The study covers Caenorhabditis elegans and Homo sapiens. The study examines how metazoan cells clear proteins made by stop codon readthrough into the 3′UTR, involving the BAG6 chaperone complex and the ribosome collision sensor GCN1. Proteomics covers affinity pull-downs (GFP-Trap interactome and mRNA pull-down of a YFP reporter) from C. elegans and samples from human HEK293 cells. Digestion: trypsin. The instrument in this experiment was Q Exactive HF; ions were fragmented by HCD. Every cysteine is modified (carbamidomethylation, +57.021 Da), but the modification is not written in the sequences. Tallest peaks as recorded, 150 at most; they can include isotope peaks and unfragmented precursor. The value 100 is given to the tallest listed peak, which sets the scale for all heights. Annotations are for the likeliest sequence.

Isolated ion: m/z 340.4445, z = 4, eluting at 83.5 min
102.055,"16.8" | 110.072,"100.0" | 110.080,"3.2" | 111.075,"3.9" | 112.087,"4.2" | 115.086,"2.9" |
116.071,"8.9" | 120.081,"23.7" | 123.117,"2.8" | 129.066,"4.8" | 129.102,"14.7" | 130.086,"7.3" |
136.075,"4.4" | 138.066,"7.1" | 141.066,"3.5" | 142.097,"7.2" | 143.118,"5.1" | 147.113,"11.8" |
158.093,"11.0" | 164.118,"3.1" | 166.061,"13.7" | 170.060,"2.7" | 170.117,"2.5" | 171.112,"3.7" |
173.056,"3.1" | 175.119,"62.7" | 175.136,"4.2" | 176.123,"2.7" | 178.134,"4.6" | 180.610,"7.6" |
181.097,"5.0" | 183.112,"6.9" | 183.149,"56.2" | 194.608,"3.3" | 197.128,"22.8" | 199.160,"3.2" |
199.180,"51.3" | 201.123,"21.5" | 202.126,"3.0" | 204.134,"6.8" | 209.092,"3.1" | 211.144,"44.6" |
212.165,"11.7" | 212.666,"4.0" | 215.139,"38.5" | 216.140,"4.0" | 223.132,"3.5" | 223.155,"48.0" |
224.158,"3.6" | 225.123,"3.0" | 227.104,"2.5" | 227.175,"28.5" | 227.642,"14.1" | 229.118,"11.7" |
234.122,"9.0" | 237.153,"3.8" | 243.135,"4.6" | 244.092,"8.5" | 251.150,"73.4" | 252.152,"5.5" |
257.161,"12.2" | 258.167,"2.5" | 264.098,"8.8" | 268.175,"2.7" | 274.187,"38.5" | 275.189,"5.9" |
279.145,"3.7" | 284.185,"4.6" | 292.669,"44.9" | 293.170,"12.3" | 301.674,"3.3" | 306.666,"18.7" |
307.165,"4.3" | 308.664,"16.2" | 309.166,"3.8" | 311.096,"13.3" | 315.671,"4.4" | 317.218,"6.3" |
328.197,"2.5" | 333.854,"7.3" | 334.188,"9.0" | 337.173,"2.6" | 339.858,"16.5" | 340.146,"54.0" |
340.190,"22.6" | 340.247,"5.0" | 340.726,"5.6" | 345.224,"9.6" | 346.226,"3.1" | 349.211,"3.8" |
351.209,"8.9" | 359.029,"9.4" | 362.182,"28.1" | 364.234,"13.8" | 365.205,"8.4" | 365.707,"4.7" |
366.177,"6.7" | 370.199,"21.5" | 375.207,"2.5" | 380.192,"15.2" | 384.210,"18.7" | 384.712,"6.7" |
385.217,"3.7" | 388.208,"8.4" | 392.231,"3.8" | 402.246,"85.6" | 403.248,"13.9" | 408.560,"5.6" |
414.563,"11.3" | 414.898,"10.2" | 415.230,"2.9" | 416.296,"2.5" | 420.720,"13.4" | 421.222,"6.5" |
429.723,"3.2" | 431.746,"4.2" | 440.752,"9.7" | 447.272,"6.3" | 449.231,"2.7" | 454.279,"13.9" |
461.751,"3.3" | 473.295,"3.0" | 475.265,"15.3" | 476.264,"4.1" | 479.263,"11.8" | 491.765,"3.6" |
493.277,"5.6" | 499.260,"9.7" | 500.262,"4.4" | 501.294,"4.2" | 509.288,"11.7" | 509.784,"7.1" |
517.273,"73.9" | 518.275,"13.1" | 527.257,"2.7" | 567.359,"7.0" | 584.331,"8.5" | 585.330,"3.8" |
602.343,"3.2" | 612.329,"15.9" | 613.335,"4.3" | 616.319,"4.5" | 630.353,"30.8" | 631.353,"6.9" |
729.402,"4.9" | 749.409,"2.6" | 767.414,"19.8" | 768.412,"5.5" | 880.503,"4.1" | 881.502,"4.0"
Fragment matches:
* 175.119 = y1+ +R
* 274.187 = y2+ +V
* 345.224 = y3+ +A
* 402.246 = y4+ +G
* 517.273 = y5+ +D
* 630.353 = y6+ +L
* 767.414 = y7+ +H
* 384.210 = y7++
* 880.503 = y8+ +L
* 440.752 = y8++
* 509.288 = y9++ +H
* 229.118 = b2+ +VE
* 479.263 = b4+ +LH
* 729.402 = b6+ +LH
* 365.205 = b6++
* 158.093 = y1-NH3+
* 257.161 = y2-NH3+
* 328.197 = y3-NH3+
* 499.260 = y5-H2O+
* 749.409 = y7-H2O+
* 375.207 = y7-H2O++
* 431.746 = y8-H2O++
* 201.123 = a2+
* 244.092 = int DGA
* 362.182 = int ELH-H2O
* 364.234 = int LHL
* 366.177 = int HLD
* 380.192 = int ELH
* 388.208 = int HLH
* 493.277 = int ELHL
* 501.294 = int LHLH
* 102.055 = imm E
* 110.072 = imm H
* 112.087 = imm R-NH3
* 111.075 = imm H iso1
* 176.123 = y1+ iso1
* 202.126 = a2+ iso1
* 258.167 = y2-NH3+ iso1
* 275.189 = y2+ iso1
* 346.226 = y3+ iso1
* 365.707 = b6++ iso1
* 384.712 = y7++ iso1
* 385.217 = y7++ iso2
* 403.248 = y4+ iso1
* 500.262 = y5-H2O+ iso1
* 518.275 = y5+ iso1
* 631.353 = y6+ iso1
* 768.412 = y7+ iso1
* 881.502 = y8+ iso1
Best match: VELHLHLDGAVR 99%
PTMs: none; Calculated monoisotopic mass: 1357.7466 Da; Intensity explained: 41%; Backbone bonds with an ion: 10 of 11; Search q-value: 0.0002; Taxon: Caenorhabditis elegans; Neutral mass: 1357.749 Da; Residues the ladder does not order: V1-E2